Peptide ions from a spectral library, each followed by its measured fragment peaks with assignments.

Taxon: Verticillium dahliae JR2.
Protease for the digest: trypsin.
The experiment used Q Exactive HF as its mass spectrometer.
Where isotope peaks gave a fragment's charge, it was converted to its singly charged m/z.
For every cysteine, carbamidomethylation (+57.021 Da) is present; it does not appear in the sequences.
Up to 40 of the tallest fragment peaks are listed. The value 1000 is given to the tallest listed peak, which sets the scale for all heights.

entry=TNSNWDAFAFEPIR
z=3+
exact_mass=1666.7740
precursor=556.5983
120.08 ... 1000 immonium F,
129.10 ... 26,
130.07 ... 84,
158.09 ... 29 y1-NH3,
159.09 ... 59 immonium W,
175.12 ... 198 y1,
183.15 ... 60 PI-CO internal,
185.09 ... 37,
191.12 ... 162 AF-CO internal,
202.08 ... 40 NS internal,
211.14 ... 39 PI internal,
213.09 ... 26,
216.10 ... 55 b2,
219.11 ... 91 AF internal,
222.79 ... 27,
249.12 ... 64 FE-CO internal,
271.18 ... 25 y2-NH3,
277.12 ... 55 FE internal,
284.12 ... 27,
288.20 ... 26 y2,
368.23 ... 127 y3-NH3,
385.26 ... 550 y3,
413.17 ... 30,
417.17 ... 14 b4,
488.32 ... 27,
496.29 ... 42 y4-H2O,
514.30 ... 202 y4,
601.40 ... 45,
661.37 ... 459 y5,
683.24 ... 19,
700.47 ... 44,
732.40 ... 354 y6,
754.27 ... 48,
771.31 ... 29 b7-H2O,
772.29 ... 62 b7-NH3,
789.31 ... 36 b7,
829.51 ... 47,
879.47 ... 101 y7,
900.55 ... 15,
950.50 ... 25 y8
//
Estimated probability: 99%

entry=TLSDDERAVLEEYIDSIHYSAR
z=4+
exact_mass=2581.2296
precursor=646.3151
183.11 ... 21 LS-H2O internal,
187.14 ... 1000 a2,
201.12 ... 37 LS internal,
215.14 ... 158 b2,
229.12 ... 43 ID internal,
243.13 ... 43 LE internal,
249.16 ... 35,
259.09 ... 33 EE internal,
265.12 ... 21,
333.19 ... 94 y3,
369.18 ... 25,
372.18 ... 38 LEE internal,
474.73 ... 26 y8(2+),
496.25 ... 243 y4,
566.29 ... 73,
633.31 ... 542 y5,
639.29 ... 20,
674.28 ... 24,
679.38 ... 91,
684.35 ... 23 y17(3+),
746.39 ... 85 y6,
773.34 ... 105,
792.46 ... 65,
827.43 ... 21,
833.42 ... 227 y7,
881.42 ... 26,
886.43 ... 86,
888.41 ... 25 b8,
905.55 ... 28,
948.45 ... 440 y8,
987.47 ... 25 b9,
1015.47 ... 102,
1061.53 ... 44,
1061.54 ... 154 y9,
1063.61 ... 36,
1144.51 ... 281,
1224.60 ... 58 y10,
1307.57 ... 87,
1535.68 ... 40,
2368.10 ... 127 y20
//
Estimated probability: 99%

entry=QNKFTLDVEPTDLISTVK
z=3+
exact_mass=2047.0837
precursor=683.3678
147.11 ... 89 y1,
171.11 ... 114 PT-CO internal,
174.05 ... 169,
187.11 ... 127 DV-CO internal,
199.11 ... 78 PT internal,
201.12 ... 83 IS internal,
215.10 ... 63 DV internal,
229.12 ... 142 LD internal,
235.14 ... 57,
246.18 ... 56 y2,
314.13 ... 161 PTD internal,
330.11 ... 54,
330.17 ... 85 TLD internal,
355.07 ... 48,
359.03 ... 73,
399.23 ... 57,
415.21 ... 64 b7-H2O(2+),
425.17 ... 83,
427.22 ... 187 VEPT internal,
429.09 ... 61,
434.26 ... 334 y4,
501.24 ... 60 b4-NH3,
540.30 ... 95 PTDLI internal,
547.34 ... 125 y5,
584.28 ... 60,
602.30 ... 81 b5-NH3,
660.43 ... 142 y6,
727.38 ... 205,
775.46 ... 231 y7,
826.44 ... 127,
829.42 ... 88 b7-H2O,
830.41 ... 187 b7-NH3,
847.43 ... 129 b7,
876.50 ... 257 y8,
886.49 ... 67,
939.52 ... 57,
973.56 ... 1000 y9,
1026.55 ... 56,
1084.59 ... 71 y10-H2O,
1102.60 ... 103 y10
//
Estimated probability: 99%

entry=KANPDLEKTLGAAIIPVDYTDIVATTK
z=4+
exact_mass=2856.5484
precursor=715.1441
197.13 ... 337 PV internal,
248.16 ... 187 y2,
251.10 ... 140,
269.16 ... 116,
285.19 ... 153,
297.15 ... 207 b3-NH3,
301.19 ... 104,
312.15 ... 999 PVD internal,
313.19 ... 161,
314.18 ... 373 b3,
349.21 ... 276 y3,
380.14 ... 101 DYT internal,
420.24 ... 484 y4,
519.31 ... 432 y5,
526.26 ... 137 b5,
542.33 ... 114,
632.40 ... 350 y6,
639.35 ... 246 b6,
655.35 ... 264 b13(2+),
691.29 ... 240 PVDYTD internal,
747.43 ... 575 y7,
768.39 ... 350 b7,
768.95 ... 131,
804.37 ... 105,
848.47 ... 687 y8,
896.48 ... 156 b8,
997.53 ... 127 b9,
1011.54 ... 333 y9,
1110.61 ... 177 b10,
1126.56 ... 1000 y10,
1225.63 ... 267 y11,
1238.67 ... 122 b12,
1281.72 ... 231,
1291.70 ... 286 b13-H2O,
1310.72 ... 230,
1322.68 ... 806,
1322.69 ... 294 y12,
1394.79 ... 282 a14,
1404.78 ... 117 b14-H2O,
1422.80 ... 743 b14
//
Estimated probability: 99%